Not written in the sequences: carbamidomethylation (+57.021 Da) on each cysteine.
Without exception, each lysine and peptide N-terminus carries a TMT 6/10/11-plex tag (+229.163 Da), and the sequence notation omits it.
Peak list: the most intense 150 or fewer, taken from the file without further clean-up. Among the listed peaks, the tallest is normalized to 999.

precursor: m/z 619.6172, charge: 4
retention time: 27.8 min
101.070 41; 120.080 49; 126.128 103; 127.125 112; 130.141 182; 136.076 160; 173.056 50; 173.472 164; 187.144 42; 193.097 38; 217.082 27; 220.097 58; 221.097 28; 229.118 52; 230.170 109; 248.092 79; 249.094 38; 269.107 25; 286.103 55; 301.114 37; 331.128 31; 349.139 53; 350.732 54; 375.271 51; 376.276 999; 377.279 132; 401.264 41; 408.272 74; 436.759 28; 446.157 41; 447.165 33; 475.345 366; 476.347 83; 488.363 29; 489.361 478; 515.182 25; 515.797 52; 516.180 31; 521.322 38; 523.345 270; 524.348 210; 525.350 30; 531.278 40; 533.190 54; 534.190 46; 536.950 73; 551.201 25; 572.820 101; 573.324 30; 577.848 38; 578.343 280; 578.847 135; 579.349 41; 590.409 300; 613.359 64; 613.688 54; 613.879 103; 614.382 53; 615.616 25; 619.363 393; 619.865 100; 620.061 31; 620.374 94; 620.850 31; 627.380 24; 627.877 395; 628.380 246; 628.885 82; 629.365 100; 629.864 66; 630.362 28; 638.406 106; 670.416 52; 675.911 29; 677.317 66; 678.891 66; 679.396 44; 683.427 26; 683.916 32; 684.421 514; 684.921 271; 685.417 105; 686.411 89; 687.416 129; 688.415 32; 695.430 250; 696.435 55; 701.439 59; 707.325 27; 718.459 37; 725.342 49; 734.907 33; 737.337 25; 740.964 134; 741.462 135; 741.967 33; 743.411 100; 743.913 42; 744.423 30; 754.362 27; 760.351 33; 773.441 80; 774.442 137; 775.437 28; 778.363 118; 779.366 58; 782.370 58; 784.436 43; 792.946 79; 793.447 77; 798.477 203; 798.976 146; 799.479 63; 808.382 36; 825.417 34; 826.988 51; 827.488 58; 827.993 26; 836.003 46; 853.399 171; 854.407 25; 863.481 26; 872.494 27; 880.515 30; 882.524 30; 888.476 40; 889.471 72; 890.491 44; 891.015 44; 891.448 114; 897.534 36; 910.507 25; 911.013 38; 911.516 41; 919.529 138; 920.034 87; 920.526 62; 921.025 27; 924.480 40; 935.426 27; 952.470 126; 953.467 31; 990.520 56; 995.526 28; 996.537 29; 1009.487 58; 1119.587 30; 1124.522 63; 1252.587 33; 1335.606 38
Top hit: DLKPENVLIDGQGYVK
Assignment confidence: 99%
Modified residues: only the fixed ones
Chemical formula: C104[13C]12H190N23[15N]3O32
Calculated monoisotopic mass: 2474.4353 Da
Precursor error: +1.8 ppm
Explained intensity: 48%
Backbone bonds with an ion: 12 of 15
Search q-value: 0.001
Species: Chlamydomonas reinhardtii
Neutral mass: 2474.440 Da
Order not shown by the fragments: D1-K3, P4-E5
What each peak is: 376.276 y1, 684.421 b8++, 627.877 b7++, 475.345 y2, 578.343 b6++, 684.921 b8++ M+1, 695.430 y4, 628.380 b7++ M+1, 798.477 b10++, 130.141 reporter ion, 136.076 imm. Y, 798.976 b10++ M+1, 919.529 b13++, 741.462 b9++ M+1, 578.847 b6++ M+1, 740.964 b9++, 377.279 y1 M+1, 127.125 reporter ion, 230.170 whole tag, 638.406 y3, 685.417 b8++ M+2, 126.128 reporter ion, 920.034 b13++ M+1, 476.347 y2 M+1, 628.885 b7++ M+2, 408.272 b3++, 799.479 b10++ M+2, 827.488 b11++ M+1, 696.435 y4 M+1, 229.118 internal ID, 826.988 b11++, 173.056 internal DG, 891.015 b12++, 911.516 b13-NH3++ M+1, 579.349 b6++ M+2, 101.070 imm. Q, 521.322 b5++, 911.013 b13-NH3++, 301.114 internal DGQ, 741.967 b9++ M+2, 880.515 y6, 675.911 b8-NH3++, 863.481 y6-NH3, 827.993 b11++ M+2
Likely co-fragmented peptide: ATCDTIVEVLNGGDATKPR/4 at m/z 619.59, with 677.317 b4, 778.363 b5, 891.448 b6, 990.520 b7

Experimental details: Organism: Chlamydomonas reinhardtii. Sample conditions: material: extracellular vesicles from culture medium. Proteins were proteolysed with trypsin. Instrument and fragmentation method: Orbitrap Fusion, HCD.